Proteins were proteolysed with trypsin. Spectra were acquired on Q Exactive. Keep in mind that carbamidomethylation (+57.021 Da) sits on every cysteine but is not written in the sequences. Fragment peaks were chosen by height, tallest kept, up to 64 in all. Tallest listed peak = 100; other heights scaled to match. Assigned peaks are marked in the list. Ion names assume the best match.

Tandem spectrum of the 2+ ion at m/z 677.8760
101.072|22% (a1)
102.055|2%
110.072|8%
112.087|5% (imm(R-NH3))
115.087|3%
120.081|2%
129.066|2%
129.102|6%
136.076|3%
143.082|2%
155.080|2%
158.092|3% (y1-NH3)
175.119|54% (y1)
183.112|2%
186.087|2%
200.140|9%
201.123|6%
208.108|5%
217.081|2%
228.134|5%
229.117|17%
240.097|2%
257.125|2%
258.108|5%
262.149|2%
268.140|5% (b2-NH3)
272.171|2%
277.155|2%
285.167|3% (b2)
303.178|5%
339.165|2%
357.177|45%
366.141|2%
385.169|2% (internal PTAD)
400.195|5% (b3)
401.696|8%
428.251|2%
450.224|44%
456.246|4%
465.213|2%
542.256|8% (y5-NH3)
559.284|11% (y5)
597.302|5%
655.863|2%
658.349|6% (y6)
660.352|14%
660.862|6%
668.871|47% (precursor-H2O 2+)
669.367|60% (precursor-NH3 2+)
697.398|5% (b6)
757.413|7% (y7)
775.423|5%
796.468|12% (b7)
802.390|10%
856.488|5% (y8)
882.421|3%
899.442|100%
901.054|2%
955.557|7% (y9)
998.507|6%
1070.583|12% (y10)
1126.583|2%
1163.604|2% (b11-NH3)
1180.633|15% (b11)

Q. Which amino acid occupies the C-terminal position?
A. Arginine (R)

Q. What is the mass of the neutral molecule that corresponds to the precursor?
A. Mass (neutral) 1353.737 Da, computed as (m/z − 1.00728) × 2.

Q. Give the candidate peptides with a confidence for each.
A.
* QRDVVVVPTADR	0.99
Further peaks fit a co-eluting peptide: VEQVPPQEMAAR (2+, m/z 677.84): 229.117 -> b2 | 357.177 -> b3 | 456.246 -> b4 | 802.390 -> y7 | 899.442 -> y8 | 998.507 -> y9